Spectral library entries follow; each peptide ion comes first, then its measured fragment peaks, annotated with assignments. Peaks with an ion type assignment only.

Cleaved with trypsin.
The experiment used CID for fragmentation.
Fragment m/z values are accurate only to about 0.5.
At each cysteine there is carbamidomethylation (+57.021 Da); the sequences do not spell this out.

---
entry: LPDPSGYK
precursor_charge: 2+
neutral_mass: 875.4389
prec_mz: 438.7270
mz_values: [551.26, 567.27, 763.39, 666.32, 552.24, 764.38, 667.29, 211.11, 534.20, 730.36, 183.14, 276.24, 308.18, 648.34, 454.26, 731.39]
intensity_values: [100.0, 58.0, 47.2, 45.2, 23.5, 15.4, 12.6, 6.4, 6.3, 6.0, 5.1, 3.8, 2.5, 2.4, 2.1, 1.6]
ann: ["y5", "b6", "y7", "y6", "y5 isotope", "y7 isotope", "y6 isotope", "b2", "y5-NH3", "b7", "a2", "y5++", "b3-H2O", "y6-H2O", "y4", "b7 isotope"]
Confidence: 0.99

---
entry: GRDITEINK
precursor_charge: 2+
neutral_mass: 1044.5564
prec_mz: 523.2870
mz_values: [672.37, 785.45, 899.52, 673.38, 786.44, 261.22, 374.28, 244.20, 757.43, 329.29, 442.32, 393.37, 543.27, 717.47, 357.31, 604.39, 832.44, 644.38, 654.36, 767.47, 525.31, 718.54, 197.15]
intensity_values: [100.0, 76.5, 45.3, 30.9, 25.5, 19.1, 18.0, 11.5, 11.3, 9.6, 8.2, 8.1, 7.9, 7.2, 7.0, 6.3, 6.0, 5.4, 4.4, 4.3, 4.1, 3.5, 3.3]
ann: ["b6", "b7", "b8", "b6 isotope", "b7 isotope", "y2", "y3", "y2-NH3", "a7", "b3", "b4", "b7++", "b5", "y6", "y3-NH3", "y5", "y7", "a6", "b6-H2O", "b7-H2O", "b5-H2O", "y6 isotope", "b2-NH3"]
Confidence: 0.99

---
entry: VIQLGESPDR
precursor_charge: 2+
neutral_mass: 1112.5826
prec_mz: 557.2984
mz_values: [660.29, 773.40, 884.38, 474.25, 341.29, 901.43, 885.39, 603.28, 623.31, 387.25, 640.37, 185.16, 727.37, 213.16, 624.29, 774.41, 709.39, 642.32, 475.36, 902.45]
intensity_values: [100.0, 48.2, 43.0, 38.3, 35.2, 29.4, 21.9, 18.3, 16.6, 16.1, 11.9, 9.4, 8.6, 8.4, 6.7, 6.7, 4.7, 4.7, 4.3, 4.2]
ann: ["y6", "y7", "y8-NH3", "y4", "b3", "y8", "y8-NH3 isotope", "y5", "b6-NH3", "y3", "b6", "a2", "b7", "b2", "b6-NH3 isotope", "y7 isotope", "b7-H2O", "y6-H2O", "y4 isotope", "y8 isotope"]
Confidence: 0.99

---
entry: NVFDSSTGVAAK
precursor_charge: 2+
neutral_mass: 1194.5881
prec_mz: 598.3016
mz_values: [982.52, 835.46, 983.51, 720.45, 214.08, 361.22, 186.13, 907.41, 964.48, 445.36, 289.23, 836.48, 978.45, 1049.61, 721.43, 908.54]
intensity_values: [100.0, 26.0, 19.2, 12.1, 8.9, 8.2, 7.7, 4.7, 3.6, 3.5, 3.4, 3.4, 2.5, 2.2, 1.4, 1.1]
ann: ["y10", "y9", "y10 isotope", "y8", "b2", "b3", "a2", "b9", "y10-H2O", "y5", "y3", "y9 isotope", "b10", "b11", "y8 isotope", "b9 isotope"]
Confidence: 0.99

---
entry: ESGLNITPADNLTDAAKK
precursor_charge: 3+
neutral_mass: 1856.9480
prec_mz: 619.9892
mz_values: [736.69, 679.63, 756.46, 484.29, 483.28, 821.78, 623.08, 369.28, 633.36, 417.33, 697.43, 485.28, 860.61, 975.52, 976.55, 1046.57, 488.40, 746.54]
intensity_values: [100.0, 91.8, 76.4, 40.2, 26.3, 16.7, 13.1, 10.7, 7.8, 6.7, 6.7, 5.3, 5.2, 4.9, 3.7, 3.3, 3.2, 3.0]
ann: ["y14++", "y13++", "b15++", "b5-NH3", "b5-H2O", "y16++", "y12++", "b4-H2O", "y6", "y4", "b7-H2O", "b5-NH3 isotope", "y8", "y9", "y9 isotope", "y10", "y9++", "y7"]
Confidence: 0.99

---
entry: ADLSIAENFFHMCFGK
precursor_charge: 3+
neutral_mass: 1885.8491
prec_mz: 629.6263
mz_values: [694.56, 794.67, 751.14, 851.18, 659.02, 369.27, 482.26, 500.32, 387.15, 300.32, 351.28, 483.33, 370.28]
intensity_values: [100.0, 71.7, 58.4, 26.0, 19.0, 7.7, 6.6, 4.4, 3.1, 2.3, 2.1, 1.3, 1.0]
ann: ["y11++", "y13++", "y12++", "y14++", "y10++", "b4-H2O", "b5-H2O", "b5", "b4", "b3", "y3", "b5-H2O isotope", "b4-H2O isotope"]
Confidence: 0.99